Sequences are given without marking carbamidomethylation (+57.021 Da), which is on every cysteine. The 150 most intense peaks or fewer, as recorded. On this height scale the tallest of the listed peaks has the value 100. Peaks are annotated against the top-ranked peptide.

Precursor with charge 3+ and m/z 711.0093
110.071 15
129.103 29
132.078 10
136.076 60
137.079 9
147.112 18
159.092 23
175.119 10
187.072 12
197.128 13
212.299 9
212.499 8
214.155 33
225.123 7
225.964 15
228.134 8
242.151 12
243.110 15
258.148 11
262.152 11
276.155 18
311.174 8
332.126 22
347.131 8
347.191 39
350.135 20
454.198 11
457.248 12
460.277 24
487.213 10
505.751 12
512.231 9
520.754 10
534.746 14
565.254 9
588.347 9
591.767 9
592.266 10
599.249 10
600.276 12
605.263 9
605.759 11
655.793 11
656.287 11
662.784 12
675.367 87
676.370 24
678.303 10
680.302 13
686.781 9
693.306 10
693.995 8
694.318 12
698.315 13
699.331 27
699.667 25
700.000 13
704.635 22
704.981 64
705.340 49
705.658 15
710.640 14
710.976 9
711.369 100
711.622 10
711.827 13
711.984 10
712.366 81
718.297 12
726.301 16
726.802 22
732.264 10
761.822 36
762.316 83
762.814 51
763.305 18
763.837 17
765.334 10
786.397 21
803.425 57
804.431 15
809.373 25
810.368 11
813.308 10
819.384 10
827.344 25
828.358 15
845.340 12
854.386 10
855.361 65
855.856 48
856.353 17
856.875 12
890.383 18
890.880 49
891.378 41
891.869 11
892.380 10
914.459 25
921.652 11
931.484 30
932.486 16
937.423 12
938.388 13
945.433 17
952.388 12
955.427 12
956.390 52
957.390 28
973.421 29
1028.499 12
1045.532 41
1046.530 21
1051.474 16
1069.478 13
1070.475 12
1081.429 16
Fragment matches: y1+ +K = 147.112, y2+ +E = 276.155, y3+ +A = 347.191, y4+ +L = 460.277, y5+ +Q = 588.347, y6+ +S = 675.367, y7+ +Q = 803.425, y8+ +Q = 931.484, y9+ +N = 1045.532, y16++ = 945.433, b2+ +QL = 242.151, b8+ = 973.421, b8++ = 487.213, y1-H2O+ = 129.103, y2-H2O+ = 258.148, y7-NH3+ = 786.397, y8-NH3+ = 914.459, y8-H2O++ = 457.248, y9-NH3+ = 1028.499, b2-NH3+ = 225.123, b4-H2O+ = 454.198, b7-NH3+ = 827.344, b8-NH3+ = 956.390, b9-NH3+ = 1069.478, b9-H2O++ = 534.746, b10-H2O++ = 591.767, b10-NH3++ = 592.266, b11-H2O++ = 655.793, b11-NH3++ = 656.287, b13-NH3++ = 763.837, a2+ = 214.155, p-NH3+++ = 705.340, y6+ M+1 = 676.370, y7+ M+1 = 804.431, y8+ M+1 = 932.486, b8-NH3+ M+1 = 957.390, y9+ M+1 = 1046.530, b9-NH3+ M+1 = 1070.475
Ranking:
1) QLDDKDEEINQQSQLAEK, probability 0.99
Elemental formula: C87H143N25O37; Calculated monoisotopic mass: 2130.0077 Da; Share of listed intensity explained: 36%; Bond coverage: 11 of 17; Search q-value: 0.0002; Order taken from the database: Q1-L2, D3-E8

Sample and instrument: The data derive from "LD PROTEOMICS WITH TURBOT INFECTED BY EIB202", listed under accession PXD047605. The sample was prepared from Scophthalmus maximus. Turbot were injected intraperitoneally with PBS, live Edwardsiella piscicida EIB202, or inactivated EIB202 to test how immune stimulation changes the liver lipid droplet proteome. Liver lipid droplets were isolated 48 hours after injection and analysed by label-free quantitative proteomics. Conditions of this sample: material: liver lipid droplets; time: 48 hours post-injection; treatment: PBS injection (control). The peptides come from proteins digested with trypsin. Fragment spectra were generated by HCD and measured on Q Exactive HF.